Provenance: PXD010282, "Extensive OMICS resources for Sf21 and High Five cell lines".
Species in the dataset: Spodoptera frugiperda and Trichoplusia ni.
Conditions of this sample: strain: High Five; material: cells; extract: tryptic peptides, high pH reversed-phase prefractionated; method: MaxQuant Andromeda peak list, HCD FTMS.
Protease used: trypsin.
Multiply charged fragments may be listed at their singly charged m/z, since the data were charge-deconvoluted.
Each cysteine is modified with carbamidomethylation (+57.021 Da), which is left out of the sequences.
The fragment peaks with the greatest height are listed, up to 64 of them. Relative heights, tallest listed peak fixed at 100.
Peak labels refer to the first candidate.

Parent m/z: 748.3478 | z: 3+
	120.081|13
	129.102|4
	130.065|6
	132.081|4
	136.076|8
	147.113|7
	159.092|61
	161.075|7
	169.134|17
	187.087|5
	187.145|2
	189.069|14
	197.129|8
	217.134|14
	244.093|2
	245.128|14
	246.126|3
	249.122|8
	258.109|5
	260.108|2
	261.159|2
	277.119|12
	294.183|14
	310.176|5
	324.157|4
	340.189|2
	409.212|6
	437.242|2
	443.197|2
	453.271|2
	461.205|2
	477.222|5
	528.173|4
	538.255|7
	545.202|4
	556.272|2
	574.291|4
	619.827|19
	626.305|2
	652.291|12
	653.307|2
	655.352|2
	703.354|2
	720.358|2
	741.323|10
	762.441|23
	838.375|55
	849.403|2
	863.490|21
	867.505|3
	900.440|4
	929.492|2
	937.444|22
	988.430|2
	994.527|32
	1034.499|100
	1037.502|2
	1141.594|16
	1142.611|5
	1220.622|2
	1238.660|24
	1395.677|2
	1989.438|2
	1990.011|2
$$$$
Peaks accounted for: 147.113 -> y1, 294.183 -> y2, 409.212 -> y3, 538.255 -> y4, 652.291 -> y5, 838.375 -> y6, 937.444 -> y7, 1034.499 -> y8, 277.119 -> b2, 720.358 -> b6, 849.403 -> b7, 129.102 -> y1-H2O, 461.205 -> b4-H2O, 574.291 -> b5-H2O, 249.122 -> a2, 169.134 -> PV-CO internal, 197.129 -> PV internal, 244.093 -> NE internal, 258.109 -> QE internal, 545.202 -> WNED internal, 741.323 -> PVWNED internal, 120.081 -> Imm-F, 159.092 -> Imm-W
Leading candidate: FETTLQESSWPVWNEDFK
How sure: high, 99%
Next best: nothing close
Modified residues: none; Formula: C104H143N23O33; Calculated mass: 2242.0219 Da; Cleavages seen: 11 of 17; Measured neutral mass: 2242.022 Da; Stretches of unproven order: F1-E2, T3-Q6, S8-W10